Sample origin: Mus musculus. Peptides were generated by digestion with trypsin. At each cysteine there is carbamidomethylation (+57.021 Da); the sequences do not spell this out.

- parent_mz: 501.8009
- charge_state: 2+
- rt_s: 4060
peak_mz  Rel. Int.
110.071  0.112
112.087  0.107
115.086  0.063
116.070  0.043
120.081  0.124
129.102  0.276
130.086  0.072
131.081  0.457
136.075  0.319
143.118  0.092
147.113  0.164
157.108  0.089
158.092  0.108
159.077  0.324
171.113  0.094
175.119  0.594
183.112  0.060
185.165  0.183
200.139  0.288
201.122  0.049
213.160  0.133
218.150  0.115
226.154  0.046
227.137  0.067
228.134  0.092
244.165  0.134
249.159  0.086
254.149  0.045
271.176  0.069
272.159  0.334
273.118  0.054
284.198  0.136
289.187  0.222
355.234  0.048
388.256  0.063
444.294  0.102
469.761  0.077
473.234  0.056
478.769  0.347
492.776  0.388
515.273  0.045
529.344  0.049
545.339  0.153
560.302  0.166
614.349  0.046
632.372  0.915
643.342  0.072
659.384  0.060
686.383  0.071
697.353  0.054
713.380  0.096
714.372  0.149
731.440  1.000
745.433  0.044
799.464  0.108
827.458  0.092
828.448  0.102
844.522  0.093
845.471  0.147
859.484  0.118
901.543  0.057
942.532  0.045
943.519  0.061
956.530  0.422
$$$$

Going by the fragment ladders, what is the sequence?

At charge 2+, a precursor m/z of 501.8009 gives a neutral mass of 1001.587 Da.

Stepping through the y ions from the C-terminus, beginning from water plus a proton (19.018):
y1 175.119: +156.101 = R
y 444.294: +269.175 = a gap (could be L/I + R, in either order)
y 545.339: +101.045 = T
y 632.372: +87.033 = S
y 731.440: +99.068 = V
y 844.522: +113.082 = L/I
y 901.543: +57.021 = G
From the last y ion up to MH+: 101.05 = T

b fragments, read from the N-terminus, starting with one proton (1.007):
b2 159.077: +158.070 = a gap (could be A + S, or G + T, in either order)
b3 272.159: +113.082 = L/I

Putting the steps together: TGLVST[269.175 Da]R. This is not a full sequence. Leu and Ile weigh the same, so both are written L.

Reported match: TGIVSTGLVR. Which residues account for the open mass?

GLV accounts for the 269.175 gap (calc. 269.174).
Its calculated mass is 1001.587 Da, and the precursor gives 1001.587.

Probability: 99%
Marked peaks: 112.087 -> imm(R-NH3), 131.081 -> a(2), 143.118 -> internal GI-CO, 157.108 -> y(1)-H2O, 158.092 -> y(1)-NH3, 159.077 -> b(2), 171.113 -> internal GI, 175.119 -> y(1), 185.165 -> internal IV-CO, 213.160 -> internal IV, 244.165 -> a(3), 254.149 -> b(3)-H2O, 272.159 -> b(3), 444.294 -> y(4), 545.339 -> y(5), 632.372 -> y(6), 731.440 -> y(7), 844.522 -> y(8), 901.543 -> y(9)